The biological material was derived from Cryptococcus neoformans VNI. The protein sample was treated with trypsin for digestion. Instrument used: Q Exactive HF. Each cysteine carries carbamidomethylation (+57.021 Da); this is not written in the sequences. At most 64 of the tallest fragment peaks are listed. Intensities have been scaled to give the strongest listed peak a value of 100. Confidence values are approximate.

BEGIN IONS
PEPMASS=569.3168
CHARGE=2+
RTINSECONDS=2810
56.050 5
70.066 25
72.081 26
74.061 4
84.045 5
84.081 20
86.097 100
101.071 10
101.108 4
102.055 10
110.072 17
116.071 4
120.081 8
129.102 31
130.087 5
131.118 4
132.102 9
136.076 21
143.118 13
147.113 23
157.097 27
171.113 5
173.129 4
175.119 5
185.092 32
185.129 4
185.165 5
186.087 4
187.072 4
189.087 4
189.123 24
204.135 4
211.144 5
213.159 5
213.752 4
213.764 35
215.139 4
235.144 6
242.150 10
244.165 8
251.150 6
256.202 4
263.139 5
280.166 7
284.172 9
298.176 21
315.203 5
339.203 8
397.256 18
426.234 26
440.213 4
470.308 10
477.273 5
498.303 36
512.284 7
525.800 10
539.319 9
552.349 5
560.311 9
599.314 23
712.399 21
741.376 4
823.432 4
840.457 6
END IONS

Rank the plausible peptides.
SPLQISDLHK
ID confidence: confident, 99%

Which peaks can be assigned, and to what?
[(86.097, "L/I immonium"), (185.092, "b2"), (129.102, "y1-H2O"), (157.097, "a2"), (426.234, "b4"), (70.066, "P immonium"), (147.113, "y1"), (599.314, "y5"), (712.399, "y6"), (298.176, "b3"), (84.081, "K-NH3 immonium"), (397.256, "y3"), (110.072, "H immonium"), (242.150, "LQ internal"), (525.800, "y9^2"), (101.071, "Q immonium"), (560.311, "precursor-H2O^2"), (539.319, "b5"), (284.172, "y2"), (339.203, "PLQ internal"), (280.166, "b3-H2O"), (512.284, "y4"), (251.150, "LH internal"), (840.457, "y7"), (130.087, "y1-NH3"), (84.045, "Q-NH3 immonium"), (211.144, "PL internal"), (477.273, "y8^2"), (741.376, "b7"), (101.108, "K immonium"), (823.432, "y7-NH3")]